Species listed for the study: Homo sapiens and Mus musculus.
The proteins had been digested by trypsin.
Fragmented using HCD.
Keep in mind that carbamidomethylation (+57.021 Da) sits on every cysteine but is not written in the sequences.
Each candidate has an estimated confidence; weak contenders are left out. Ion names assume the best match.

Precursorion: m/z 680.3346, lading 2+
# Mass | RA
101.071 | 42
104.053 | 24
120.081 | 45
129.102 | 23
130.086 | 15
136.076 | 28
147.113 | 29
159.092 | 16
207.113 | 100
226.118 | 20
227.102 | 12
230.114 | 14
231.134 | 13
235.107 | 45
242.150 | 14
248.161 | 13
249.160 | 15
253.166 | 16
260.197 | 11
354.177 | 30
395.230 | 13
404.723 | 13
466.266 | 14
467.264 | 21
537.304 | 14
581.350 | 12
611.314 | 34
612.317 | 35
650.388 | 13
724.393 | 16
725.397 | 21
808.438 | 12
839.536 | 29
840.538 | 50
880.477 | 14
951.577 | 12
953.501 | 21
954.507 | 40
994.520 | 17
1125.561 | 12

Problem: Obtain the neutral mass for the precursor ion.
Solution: It comes to 1358.655 Da, via (m/z − 1.00728) × 2.

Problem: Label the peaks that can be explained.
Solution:
147.113: y1 +K
248.161: y2 +T
395.230: y3 +F
466.266: y4 +A
537.304: y5 +A
650.388: y6 +L
880.477: y8 +TE
994.520: y9 +N
1125.561: y10 +M
235.107: b2 +SF
129.102: y1-H2O
130.086: y1-NH3
231.134: y2-NH3
207.113: a2
104.053: immonium M
120.081: immonium F

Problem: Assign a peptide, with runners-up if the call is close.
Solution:
#1 SFMNTELAAFTK - confident

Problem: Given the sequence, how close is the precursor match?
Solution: Expected m/z 680.3343; deviation +0.4 ppm.

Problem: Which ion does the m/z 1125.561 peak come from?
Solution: m/z 1125.561: y10, the last 10 residues (MNTELAAFTK), charge 1+.

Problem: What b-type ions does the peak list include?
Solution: b2.